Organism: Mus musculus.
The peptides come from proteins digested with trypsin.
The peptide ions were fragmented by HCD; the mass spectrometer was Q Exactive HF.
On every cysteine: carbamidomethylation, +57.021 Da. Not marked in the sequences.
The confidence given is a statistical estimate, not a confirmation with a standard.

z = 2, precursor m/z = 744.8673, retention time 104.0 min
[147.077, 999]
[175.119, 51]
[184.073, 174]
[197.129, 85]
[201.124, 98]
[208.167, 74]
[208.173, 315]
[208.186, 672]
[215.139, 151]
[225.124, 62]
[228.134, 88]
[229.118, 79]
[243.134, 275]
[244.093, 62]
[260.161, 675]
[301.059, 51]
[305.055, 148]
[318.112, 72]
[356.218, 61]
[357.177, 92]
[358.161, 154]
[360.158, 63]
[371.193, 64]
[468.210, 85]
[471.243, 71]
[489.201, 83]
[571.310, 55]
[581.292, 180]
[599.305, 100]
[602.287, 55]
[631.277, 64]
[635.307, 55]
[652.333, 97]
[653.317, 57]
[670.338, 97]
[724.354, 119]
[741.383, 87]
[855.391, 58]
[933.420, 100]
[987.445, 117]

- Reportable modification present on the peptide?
  Modifications to report: none.

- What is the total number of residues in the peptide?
  Length: 13 residues.

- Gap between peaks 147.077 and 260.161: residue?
  The gap equals 113.084 and corresponds to leucine or isoleucine (L/I), which has a residue mass of 113.084.

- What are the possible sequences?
  ELENLAAMDLELQ
Certainty: very high, 99%

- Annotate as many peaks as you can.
  - y1, 147.077
- DL-CO internal, 201.124
- a2, 215.139
- b2-H2O, 225.124
- NL internal, 228.134
- DL internal, 229.118
- b2, 243.134
- EN internal, 244.093
- y2, 260.161
- AMD internal, 318.112
- LEL internal, 356.218
- LEN internal, 357.177
- DLE internal, 358.161
- MDL internal, 360.158
- y3-H2O, 371.193
- b4-H2O, 468.210
- DLEL internal, 471.243
- MDLE internal, 489.201
- a5, 571.310
- b5-H2O, 581.292
- b5, 599.305
- b6-H2O, 652.333
- b6-NH3, 653.317
- b6, 670.338
- b7-NH3, 724.354
- b7, 741.383
- b8-NH3, 855.391
- b9, 987.445

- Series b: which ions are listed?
  b2, b5, b6, b7 and b9.

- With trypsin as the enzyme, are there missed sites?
  No, none.

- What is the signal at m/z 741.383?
  The ion b7 accounts for m/z 741.383: the first 7 residues (ELENLAA), charge 1+.